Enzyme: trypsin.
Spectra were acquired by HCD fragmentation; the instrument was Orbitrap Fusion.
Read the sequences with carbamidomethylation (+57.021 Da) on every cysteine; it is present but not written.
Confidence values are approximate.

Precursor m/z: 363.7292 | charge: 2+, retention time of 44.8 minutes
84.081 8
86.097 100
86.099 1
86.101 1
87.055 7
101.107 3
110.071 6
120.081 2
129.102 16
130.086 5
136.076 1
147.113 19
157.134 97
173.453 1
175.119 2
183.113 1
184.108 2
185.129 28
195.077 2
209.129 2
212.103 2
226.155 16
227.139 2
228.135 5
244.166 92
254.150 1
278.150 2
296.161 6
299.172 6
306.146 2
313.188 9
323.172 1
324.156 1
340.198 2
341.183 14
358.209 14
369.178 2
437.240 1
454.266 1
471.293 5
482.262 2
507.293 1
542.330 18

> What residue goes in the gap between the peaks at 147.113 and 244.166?
The interval measures 97.053 and matches proline (P), residue mass 97.053.

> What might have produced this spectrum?
ALALNPK
Estimated probability: 0.99
Also possible: none found

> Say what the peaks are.
84.081 is Imm-K-NH3, 86.097 is Imm-L/I, 87.055 is Imm-N, 101.107 is Imm-K, 129.102 is y1-H2O, 130.086 is y1-NH3, 147.113 is y1, 157.134 is a2, 184.108 is NP-CO internal, 185.129 is b2, 212.103 is NP internal, 226.155 is y2-H2O, 227.139 is y2-NH3, 228.135 is LN internal, 244.166 is y2, 299.172 is ALN internal, 340.198 is y3-H2O, 341.183 is y3-NH3, 358.209 is y3, 454.266 is y4-NH3, 471.293 is y4, 542.330 is y5